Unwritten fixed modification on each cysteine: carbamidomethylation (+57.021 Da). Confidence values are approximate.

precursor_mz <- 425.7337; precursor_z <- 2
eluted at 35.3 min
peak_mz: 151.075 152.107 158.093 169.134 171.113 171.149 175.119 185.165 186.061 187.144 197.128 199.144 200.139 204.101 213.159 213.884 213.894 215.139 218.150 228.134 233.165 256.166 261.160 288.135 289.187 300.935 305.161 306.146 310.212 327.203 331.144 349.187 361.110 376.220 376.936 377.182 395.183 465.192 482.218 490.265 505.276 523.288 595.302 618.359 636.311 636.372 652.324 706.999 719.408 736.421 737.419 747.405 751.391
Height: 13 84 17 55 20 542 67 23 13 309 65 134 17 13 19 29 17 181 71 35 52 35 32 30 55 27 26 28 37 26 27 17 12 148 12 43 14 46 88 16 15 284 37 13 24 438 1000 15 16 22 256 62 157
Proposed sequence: VVGICFR
Confidence: 0.95
Modifications: only the fixed ones | Backbone bonds with an ion: 5 of 6 | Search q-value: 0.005 | Order not shown by the fragments: C5-F6
Fragment assignments: y5 652.324, a2 171.149, y6 751.391, b2 199.144, y3 482.218, y1 175.119, y3-NH3 465.192, y4 595.302, b3 256.166, int GIC 331.144, y2-NH3 305.161, int GI 171.113, y1-NH3 158.093

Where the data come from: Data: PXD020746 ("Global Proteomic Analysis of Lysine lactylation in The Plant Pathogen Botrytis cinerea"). For digestion, trypsin was used. Data were collected with HCD fragmentation on Q Exactive HF.